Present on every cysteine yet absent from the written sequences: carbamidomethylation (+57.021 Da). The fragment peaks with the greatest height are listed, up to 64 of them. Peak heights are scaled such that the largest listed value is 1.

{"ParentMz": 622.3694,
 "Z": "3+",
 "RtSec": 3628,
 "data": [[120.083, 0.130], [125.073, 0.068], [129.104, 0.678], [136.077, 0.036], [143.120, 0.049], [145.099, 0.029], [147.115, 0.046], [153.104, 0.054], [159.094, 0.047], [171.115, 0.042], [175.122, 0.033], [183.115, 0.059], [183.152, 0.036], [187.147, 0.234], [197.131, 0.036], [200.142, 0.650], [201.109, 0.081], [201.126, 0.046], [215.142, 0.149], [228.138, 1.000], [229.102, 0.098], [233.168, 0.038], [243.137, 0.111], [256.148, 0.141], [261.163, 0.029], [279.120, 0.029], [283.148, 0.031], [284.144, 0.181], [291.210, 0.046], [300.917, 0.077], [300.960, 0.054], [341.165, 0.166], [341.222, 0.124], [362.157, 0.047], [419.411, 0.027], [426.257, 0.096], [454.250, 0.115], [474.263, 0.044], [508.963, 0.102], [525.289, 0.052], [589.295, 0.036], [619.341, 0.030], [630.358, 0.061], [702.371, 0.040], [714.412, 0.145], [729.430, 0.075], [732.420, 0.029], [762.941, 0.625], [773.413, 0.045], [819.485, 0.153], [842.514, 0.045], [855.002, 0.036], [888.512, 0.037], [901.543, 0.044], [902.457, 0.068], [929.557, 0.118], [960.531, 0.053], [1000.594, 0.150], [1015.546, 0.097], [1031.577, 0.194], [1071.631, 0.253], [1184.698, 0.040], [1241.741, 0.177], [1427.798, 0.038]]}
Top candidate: GVALPWGIAASLVRPTEK (0.99)
PTMs: none; Monoisotopic mass: 1864.0571 Da; Precursor error: +15.7 ppm; Cleavages seen: 12 of 17; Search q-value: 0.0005; Peptide ends: one end was not made by the enzyme
Ions assigned: a2 (129.104), int. VA-CO (143.120), y1 (147.115), immonium W (159.094), int. VA (171.115), int. SL-H2O (183.115), a3 (200.142), int. SL (201.126), b3 (228.138), int. PW-CO (256.148), int. PW (284.144), int. PWG (341.165), b4 (341.222), int. LPWG (454.250), y4 (474.263), int. PWGIA (525.289), y13^2 (714.412), y6 (729.430), y14^2 (762.941), y15^2 (819.485), y7 (842.514), y16^2 (855.002), y8 (929.557), y9 (1000.594), y10 (1071.631), y12 (1241.741)

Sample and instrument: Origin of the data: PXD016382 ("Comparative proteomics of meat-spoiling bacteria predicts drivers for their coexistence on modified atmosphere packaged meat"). Sample details: material: bacterial cells; medium: meat simulation medium; time: exponential growth phase. The proteins had been digested by trypsin. How were the spectra acquired? On Q Exactive HF-X, using HCD.